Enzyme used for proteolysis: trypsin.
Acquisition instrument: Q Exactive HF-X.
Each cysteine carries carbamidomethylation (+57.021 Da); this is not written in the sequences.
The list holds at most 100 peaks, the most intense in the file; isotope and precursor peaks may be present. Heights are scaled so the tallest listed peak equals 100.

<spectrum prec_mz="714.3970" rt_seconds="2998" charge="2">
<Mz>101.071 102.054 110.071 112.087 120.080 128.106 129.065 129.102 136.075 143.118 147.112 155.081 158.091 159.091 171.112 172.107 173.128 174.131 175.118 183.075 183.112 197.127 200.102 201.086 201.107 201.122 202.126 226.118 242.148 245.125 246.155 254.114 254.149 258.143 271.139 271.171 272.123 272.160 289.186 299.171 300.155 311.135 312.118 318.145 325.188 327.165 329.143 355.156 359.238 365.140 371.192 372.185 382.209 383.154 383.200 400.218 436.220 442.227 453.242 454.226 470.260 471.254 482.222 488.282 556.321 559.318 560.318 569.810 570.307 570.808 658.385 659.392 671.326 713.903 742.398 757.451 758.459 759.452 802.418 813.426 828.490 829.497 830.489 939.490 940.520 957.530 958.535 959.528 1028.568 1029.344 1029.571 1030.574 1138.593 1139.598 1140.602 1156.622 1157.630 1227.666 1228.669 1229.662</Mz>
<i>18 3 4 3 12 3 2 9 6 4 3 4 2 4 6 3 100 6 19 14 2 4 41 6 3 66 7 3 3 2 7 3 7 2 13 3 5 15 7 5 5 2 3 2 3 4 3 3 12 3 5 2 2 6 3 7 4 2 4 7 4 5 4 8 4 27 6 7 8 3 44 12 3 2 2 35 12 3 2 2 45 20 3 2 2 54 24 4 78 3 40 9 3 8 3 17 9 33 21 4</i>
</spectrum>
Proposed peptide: TVAQAEAVVAELAR
Probability correct: 0.99
PTMs: none | Elemental formula: C61H106N18O21
Fragment ions: a2+ = 173.128; y10+ = 1028.568; b2+ = 201.122; y9+ = 957.530; y8+ = 828.490; y6+ = 658.385; internal-AQ = 200.102; y10+ isotope = 1029.571; y7+ = 757.451; y12+ = 1227.666; y5+ = 559.318; y9+ isotope = 958.535; y12+ isotope = 1228.669; y8+ isotope = 829.497; y1+ = 175.118; Q immonium = 101.071; y11+ = 1156.622; b3+ = 272.160; internal-AE-H2O = 183.075; internal-AQA = 271.139; y6+ isotope = 659.392; y7+ isotope = 758.459; y3+ = 359.238; y10+ 2nd isotope = 1030.574; y11+ isotope = 1157.630; y11-NH3++ = 570.307; y4+ = 488.282; y11-NH3+ = 1139.598; y11-H2O++ = 569.810; y2+ = 246.155; b3-H2O+ = 254.149; b2+ isotope = 202.126; b5-NH3+ = 454.226; b4+ = 400.218; a2+ isotope = 174.131; internal-VA = 171.112; internal-AE = 201.086; y5+ isotope = 560.318; b5+ = 471.254; internal-AEAV = 371.192; internal-VAQ = 299.171; internal-EAV = 300.155; internal-AEA = 272.123; b5-H2O+ = 453.242; internal-VA-CO = 143.118; y9-H2O++ = 470.260; internal-QAE = 329.143; b7+ = 671.326; y11-NH3++ isotope = 570.808; internal-AQ isotope = 201.107; y11-NH3+ isotope = 1140.602; internal-AQ-CO = 172.107; internal-AEA-H2O = 254.114; E immonium = 102.054; R-NH3 immonium = 112.087; internal-QAE-H2O = 311.135; b4-H2O+ = 382.209; b2-H2O+ = 183.112; y1-NH3+ = 158.091